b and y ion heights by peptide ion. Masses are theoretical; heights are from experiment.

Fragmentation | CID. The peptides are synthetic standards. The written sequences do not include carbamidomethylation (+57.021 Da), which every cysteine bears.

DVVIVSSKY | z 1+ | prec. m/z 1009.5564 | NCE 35
- 310.176/62 y2
- 314.171/507 b3
- 397.208/94 y3
- 427.255/905 b4
- 484.240/458 y4
- 526.324/571 b5
- 583.309/1000 y5
- 613.356/199 b6
- 696.393/270 y6
- 700.388/92 b7
- 795.461/125 y7
- 828.483/274 b8
- 894.529/151 y8

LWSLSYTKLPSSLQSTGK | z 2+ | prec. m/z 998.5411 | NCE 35
- 300.171/12 b2
- 305.182/11 y3
- 387.203/18 b3
- 392.214/36 y4
- 500.287/10 b4
- 509.282/1 y10²⁺
- 520.273/31 y5
- 573.330/6 y11²⁺
- 587.319/12 b5
- 595.334/2 b10²⁺
- 623.854/7 y12²⁺
- 633.357/30 y6
- 682.366/3 b12²⁺
- 705.385/13 y13²⁺
- 720.389/48 y7
- 748.901/39 y14²⁺
- 750.382/29 b6
- 802.938/9 b14²⁺
- 805.443/65 y15²⁺
- 807.421/38 y8
- 846.454/8 b15²⁺
- 848.959/231 y16²⁺
- 851.430/39 b7
- 904.473/1000 y9
- 925.488/23 b17²⁺
- 941.999/74 y17²⁺
- 979.525/76 b8
- 1017.557/385 y10
- 1092.609/485 b9
- 1145.652/177 y11
- 1189.662/16 b10
- 1246.700/234 y12
- 1276.694/17 b11
- 1363.726/15 b12
- 1409.763/123 y13
- 1476.810/31 b13
- 1496.796/128 y14
- 1604.868/56 b14
- 1609.880/11 y15
- 1691.900/15 b15
- 1696.912/32 y16
- 1792.948/17 b16
- 1849.969/9 b17
- 1882.991/1 y17

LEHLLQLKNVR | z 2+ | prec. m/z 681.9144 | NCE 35
- 243.134/13 b2
- 274.187/32 y2
- 303.684/4 b5²⁺
- 379.238/20 y6²⁺
- 380.193/236 b3
- 388.230/157 y3
- 424.255/2 b7²⁺
- 435.780/8 y7²⁺
- 488.303/3 b8²⁺
- 492.322/47 y8²⁺
- 493.277/172 b4
- 516.325/222 y4
- 560.851/1000 y9²⁺
- 606.361/223 b5
- 625.372/102 y10²⁺
- 629.409/222 y5
- 734.420/143 b6
- 757.468/400 y6
- 847.504/150 b7
- 870.552/597 y7
- 975.599/87 b8
- 983.636/245 y8
- 1089.641/17 b9
- 1120.695/46 y9
- 1188.710/66 b10

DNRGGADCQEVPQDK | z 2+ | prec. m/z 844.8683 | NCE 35
- 262.140/20 y2
- 343.646/2 b7²⁺
- 386.178/9 b3
- 390.198/6 y3
- 422.214/1 y7²⁺
- 443.200/4 b4
- 487.251/500 y4
- 500.221/5 b5
- 552.212/5 b10²⁺
- 559.743/1 y9²⁺
- 571.258/63 b6
- 586.320/95 y5
- 595.261/1 y10²⁺
- 650.273/2 b12²⁺
- 652.283/2 y12²⁺
- 686.285/245 b7
- 715.362/14 y6
- 730.333/19 y13²⁺
- 771.815/16 b14²⁺
- 787.355/1000 y14²⁺
- 846.316/1 b8
- 974.374/23 b9
- 1003.451/209 y8
- 1103.417/224 b10
- 1118.478/19 y9
- 1189.515/4 y10
- 1202.485/778 b11
- 1246.537/8 y11
- 1299.538/5 b12
- 1303.558/26 y12
- 1427.597/42 b13
- 1542.624/66 b14

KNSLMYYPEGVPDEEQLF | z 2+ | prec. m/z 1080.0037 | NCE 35
- 330.177/4 b3
- 407.229/9 y3
- 443.261/18 b4
- 536.271/100 y4
- 574.302/35 b5
- 592.276/14 b10²⁺
- 665.314/13 y5
- 690.337/9 b12²⁺
- 737.365/161 b6
- 780.341/15 y6
- 812.372/1 b14²⁺
- 876.893/15 b15²⁺
- 877.394/917 y7
- 900.428/722 b7
- 940.922/55 b16²⁺
- 976.462/40 y8
- 997.464/221 b17²⁺
- 997.481/221 b8
- 1033.484/80 y9
- 1126.524/101 b9
- 1162.526/15 y10
- 1183.545/19 b10
- 1259.579/812 y11
- 1282.614/1000 b11
- 1379.666/13 b12
- 1422.642/220 y12
- 1494.693/35 b13
- 1585.706/57 y13
- 1623.736/31 b14
- 1716.746/19 y14
- 1752.779/32 b15
- 1829.830/4 y15
- 1880.837/5 b16
- 1916.862/2 y16

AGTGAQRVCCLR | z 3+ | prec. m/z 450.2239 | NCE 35
- 129.066/21 b2
- 144.605/3 y2²⁺
- 175.119/52 y1
- 230.114/63 b3
- 287.135/27 b4
- 288.203/20 y2
- 304.636/22 y4²⁺
- 321.670/15 b7²⁺
- 354.170/37 y5²⁺
- 358.172/33 b5
- 371.204/65 b8²⁺
- 432.221/321 y6²⁺
- 448.234/20 y3
- 486.231/33 b6
- 496.250/587 y7²⁺
- 531.768/394 y8²⁺
- 560.279/1000 y9²⁺
- 608.264/156 y4
- 610.803/207 y10²⁺
- 639.314/154 y11²⁺
- 642.332/14 b7
- 707.333/49 y5
- 901.431/1 b9
- 991.492/1 y7

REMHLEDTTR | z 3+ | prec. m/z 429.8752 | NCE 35
- 143.579/1 b2²⁺
- 175.119/51 y1
- 189.111/3 y3²⁺
- 209.099/2 b3²⁺
- 246.624/5 y4²⁺
- 276.167/17 y2
- 277.629/488 b4²⁺
- 286.151/134 b2
- 311.146/6 y5²⁺
- 334.171/274 b5²⁺
- 367.688/140 y6²⁺
- 377.214/251 y3
- 398.692/454 b6²⁺
- 417.191/223 b3
- 436.217/19 y7²⁺
- 456.206/284 b7²⁺
- 492.241/601 y4
- 501.737/167 y8²⁺
- 506.729/50 b8²⁺
- 554.250/1000 b4
- 557.253/59 b9²⁺
- 566.259/57 y9²⁺
- 621.284/775 y5
- 667.334/29 b5
- 734.368/257 y6
- 871.427/5 y7
- 911.404/1 b7
- 1002.467/2 y8
- 1131.510/1 y9

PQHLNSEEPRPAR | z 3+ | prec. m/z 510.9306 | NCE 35
- 172.108/1 y3²⁺
- 175.119/16 y1
- 182.092/1 b3²⁺
- 226.119/92 b2
- 246.156/3 y2
- 250.159/4 y4²⁺
- 298.685/333 y5²⁺
- 339.172/3 b6²⁺
- 343.209/27 y3
- 363.178/119 b3
- 363.206/119 y6²⁺
- 403.693/25 b7²⁺
- 427.728/16 y7²⁺
- 468.215/18 b8²⁺
- 471.244/79 y8²⁺
- 476.262/62 b4
- 499.310/575 y4
- 516.741/5 b9²⁺
- 528.265/91 y9²⁺
- 584.807/262 y10²⁺
- 590.305/19 b5
- 594.791/18 b10²⁺
- 596.363/31 y5
- 643.318/27 b11²⁺
- 653.337/1000 y11²⁺
- 677.337/18 b6
- 678.836/26 b12²⁺
- 717.366/30 y12²⁺
- 725.405/5 y6
- 806.379/31 b7
- 854.448/1 y7
- 935.422/62 b8
- 1055.523/1 y9

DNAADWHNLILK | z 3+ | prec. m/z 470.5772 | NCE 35
- 147.113/10 y1
- 187.144/7 y3²⁺
- 230.077/267 b2
- 260.197/14 y2
- 300.708/14 y5²⁺
- 301.114/98 b3
- 369.237/49 y6²⁺
- 372.151/33 b4
- 373.281/29 y3
- 405.662/9 b7²⁺
- 462.277/453 y7²⁺
- 462.683/226 b8²⁺
- 486.365/6 y4
- 487.178/59 b5
- 519.790/927 y8²⁺
- 555.309/544 y9²⁺
- 575.767/19 b10²⁺
- 590.827/1000 y10²⁺
- 600.408/22 y5
- 632.309/5 b11²⁺
- 647.849/19 y11²⁺
- 673.258/1 b6
- 737.467/15 y6
- 810.317/2 b7
- 923.546/1 y7
- 924.359/1 b8
- 1037.443/1 b9
- 1038.573/1 y8
- 1109.610/1 y9
- 1150.528/2 b10

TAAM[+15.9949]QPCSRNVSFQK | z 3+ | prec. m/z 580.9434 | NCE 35
- 173.092/35 b2
- 244.129/39 b3
- 255.140/1 y4²⁺
- 275.171/3 y2
- 391.165/23 b4
- 422.240/3 y3
- 439.746/7 y7²⁺
- 483.262/18 y8²⁺
- 509.272/28 y4
- 510.223/25 b9²⁺
- 519.223/52 b5
- 563.277/182 y9²⁺
- 567.245/12 b10²⁺
- 608.340/25 y5
- 611.803/334 y10²⁺
- 616.276/6 b6
- 616.779/30 b11²⁺
- 660.295/5 b12²⁺
- 675.833/234 y11²⁺
- 733.829/10 b13²⁺
- 749.350/336 y12²⁺
- 776.307/33 b7
- 784.869/1000 y13²⁺
- 797.859/14 b14²⁺
- 820.388/39 y14²⁺
- 863.339/6 b8
- 878.484/2 y7
- 965.516/7 y8
- 1019.440/1 b9
- 1222.600/1 y10
- 1232.551/1 b11